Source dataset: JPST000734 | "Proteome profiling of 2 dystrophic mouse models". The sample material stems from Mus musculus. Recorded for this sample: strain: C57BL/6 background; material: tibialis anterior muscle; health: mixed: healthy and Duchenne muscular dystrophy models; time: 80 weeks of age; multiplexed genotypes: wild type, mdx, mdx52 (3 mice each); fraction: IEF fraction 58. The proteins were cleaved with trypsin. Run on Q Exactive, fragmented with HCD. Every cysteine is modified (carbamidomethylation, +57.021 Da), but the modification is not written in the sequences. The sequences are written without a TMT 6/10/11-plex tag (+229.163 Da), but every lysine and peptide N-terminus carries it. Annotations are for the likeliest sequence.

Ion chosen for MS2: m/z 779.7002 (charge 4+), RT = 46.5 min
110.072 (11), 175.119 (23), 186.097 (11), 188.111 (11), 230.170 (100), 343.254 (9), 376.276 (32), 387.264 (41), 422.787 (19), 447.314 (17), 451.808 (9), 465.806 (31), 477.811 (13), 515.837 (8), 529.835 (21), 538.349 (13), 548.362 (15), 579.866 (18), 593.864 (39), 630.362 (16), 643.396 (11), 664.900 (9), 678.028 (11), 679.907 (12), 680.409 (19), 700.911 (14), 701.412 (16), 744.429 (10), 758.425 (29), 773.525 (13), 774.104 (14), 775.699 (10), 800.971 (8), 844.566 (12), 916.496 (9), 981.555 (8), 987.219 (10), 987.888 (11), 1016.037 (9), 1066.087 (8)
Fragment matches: 376.276 is y1, 844.566 is y3, 422.787 is y3²⁺, 679.907 is y8²⁺, 744.429 is y9²⁺, 800.971 is y10²⁺, 465.806 is b4²⁺, 529.835 is b5²⁺, 593.864 is b6²⁺, 643.396 is b7²⁺, 700.911 is b8²⁺, 758.425 is b9²⁺, 477.811 is y4-H2O²⁺, 230.170 is cleaved tag, 680.409 is y8²⁺+i, 701.412 is b8²⁺+i
ID: TKLEQQVDDLEGSLEQE(-h2o)KK
Probability correct: 0.75
Could also be: TKLEQQVDDLEGS(-h2o)LEQEKK (0.05); TKLEQQVDDLEGSLE(-h2o)QEKK (0.05)
Positional isomers that this scan does not fully resolve.